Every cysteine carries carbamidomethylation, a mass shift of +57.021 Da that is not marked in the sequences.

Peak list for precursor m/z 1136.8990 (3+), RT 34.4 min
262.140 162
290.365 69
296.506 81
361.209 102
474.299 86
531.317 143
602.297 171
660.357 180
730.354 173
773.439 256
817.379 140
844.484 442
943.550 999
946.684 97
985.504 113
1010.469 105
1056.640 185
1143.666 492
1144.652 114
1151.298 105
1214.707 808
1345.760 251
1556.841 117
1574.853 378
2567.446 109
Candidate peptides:
#1 LM[Oxidation]NNLQSQCTSNINSITQMASIVALEGLVDK, probability 0.99
PTMs: oxidation on M2
Molecular formula: C141H242N40O51S3
Cleavages seen: 16 of 30
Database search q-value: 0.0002
Precursor neutral mass: 3407.675 Da
Labelled peaks: 262.140: y2 +DK, 361.209: y3 +V, 474.299: y4 +L, 531.317: y5 +G, 660.357: y6 +E, 773.439: y7 +L, 844.484: y8 +A, 943.550: y9 +V, 1056.640: y10 +I, 1143.666: y11 +S, 1214.707: y12 +A, 1345.760: y13 +M, 1574.853: y15 +TQ, 602.297: b5, 730.354: b6 +Q, 817.379: b7 +S, 1556.841: y15-H2O

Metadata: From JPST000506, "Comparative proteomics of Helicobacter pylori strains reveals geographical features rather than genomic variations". Recorded for this sample: organism: Helicobacter pylori. Proteins were proteolysed with trypsin.